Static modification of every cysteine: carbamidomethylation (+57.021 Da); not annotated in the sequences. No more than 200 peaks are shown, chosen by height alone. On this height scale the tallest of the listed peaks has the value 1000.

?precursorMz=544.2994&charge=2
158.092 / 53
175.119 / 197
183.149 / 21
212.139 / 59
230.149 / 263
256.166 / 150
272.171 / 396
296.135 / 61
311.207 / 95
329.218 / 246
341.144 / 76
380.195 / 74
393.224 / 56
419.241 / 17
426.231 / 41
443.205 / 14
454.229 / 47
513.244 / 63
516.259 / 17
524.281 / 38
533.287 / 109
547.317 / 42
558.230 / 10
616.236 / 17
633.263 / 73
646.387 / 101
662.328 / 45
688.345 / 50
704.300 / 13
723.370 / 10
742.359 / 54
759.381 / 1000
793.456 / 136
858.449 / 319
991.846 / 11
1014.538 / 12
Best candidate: TKVPENIMR
Confidence: 0.99
Modifications: none
Share of listed intensity explained: 67%
Bond coverage: 6 of 8
Fragment matches:
* 158.092 = y1-NH3
* 175.119 = y1
* 212.139 = b2-H2O
* 230.149 = b2
* 311.207 = b3-H2O
* 329.218 = b3
* 341.144 = int PEN
* 380.195 = y6^2+
* 419.241 = y3
* 454.229 = int PENI
* 516.259 = y4-NH3
* 533.287 = y4
* 662.328 = y5
* 742.359 = y6-NH3
* 759.381 = y6
* 858.449 = y7

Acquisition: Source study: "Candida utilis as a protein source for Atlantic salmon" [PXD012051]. The sample originates from Salmo salar. The sample: material: blood plasma. Cleaved with trypsin. Run on Q Exactive.